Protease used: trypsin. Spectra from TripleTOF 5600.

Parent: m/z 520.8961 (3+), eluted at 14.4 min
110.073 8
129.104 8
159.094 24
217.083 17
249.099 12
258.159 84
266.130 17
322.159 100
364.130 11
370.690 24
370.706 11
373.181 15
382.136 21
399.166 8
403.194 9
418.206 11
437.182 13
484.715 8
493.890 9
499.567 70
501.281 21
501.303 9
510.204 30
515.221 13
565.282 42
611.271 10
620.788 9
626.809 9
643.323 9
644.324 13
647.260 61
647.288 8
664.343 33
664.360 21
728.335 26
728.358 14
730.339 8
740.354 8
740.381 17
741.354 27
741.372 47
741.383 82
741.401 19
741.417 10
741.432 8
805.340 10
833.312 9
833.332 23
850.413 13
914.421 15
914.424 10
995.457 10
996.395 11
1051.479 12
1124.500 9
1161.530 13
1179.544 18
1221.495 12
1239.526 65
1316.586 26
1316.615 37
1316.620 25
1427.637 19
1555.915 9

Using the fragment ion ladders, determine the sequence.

From precursor m/z 520.8961 and charge 3+, the neutral mass comes to 1559.666 Da.

The y series is read from the C-terminus and starts from water plus a proton (19.018):
y2 322.159: +303.141 = a gap, perhaps M(+15.99) + R
y3 437.182: +115.023 = D
y4 565.282: +128.100 = K
y5 728.335: +163.053 = Y
y6 914.421: +186.086 = W
y7 1051.479: +137.058 = H
y8 1179.544: +128.065 = Q
y9 1316.586: +137.042 = H
Gap from the last y ion to MH+: 244.09 = a gap, perhaps D + E, or M(+15.99) + P

The b ladder begins at 1.007 (a proton) and is read from the N-terminus:
b ion 382.136: +381.129 = a gap, not read here
b ion 510.204: +128.068 = Q
b ion 647.260: +137.056 = H
b ion 833.332: +186.072 = W
b ion 996.395: +163.063 = Y
b ion 1124.500: +128.105 = K
b ion 1239.526: +115.026 = D
Taking water and the last b ion from MH+ leaves 303.14 = a gap, perhaps M(+15.99) + R

Combined: [244.09 Da]HQHWYKD[303.141 Da]. These steps give only the mass of each gap.

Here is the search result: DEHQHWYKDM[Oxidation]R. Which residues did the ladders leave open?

The gap of 244.09 is DE, calculated 244.070.
The gap of 303.141 is M[Oxidation]R, calculated 303.137.
Whole peptide: calculated 1559.658 Da, measured 1559.666.

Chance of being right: 99%
Ion assignments:
- 322.159: y2
- 437.182: y3
- 565.282: y4
- 728.335: y5
- 914.421: y6
- 1051.479: y7
- 1179.544: y8
- 1316.586: y9
- 382.136: b3
- 510.204: b4
- 647.260: b5
- 833.332: b6
- 996.395: b7
- 1124.500: b8
- 1239.526: b9
- 258.159: y2-CH4SO
- 373.181: y3-CH4SO
- 501.281: y4-CH4SO
- 664.343: y5-CH4SO
- 850.413: y6-CH4SO
- 1161.530: y8-H2O
- 1427.637: y10-H2O
- 364.130: b3-H2O
- 1221.495: b9-H2O
- 611.271: b9-H2O^2
- 217.083: a2
- 805.340: a6
- 499.567: p-CH4SO^3
- 515.221: p-NH3^3
- 266.130: int(HQ)
- 110.073: imm. H
- 159.094: imm. W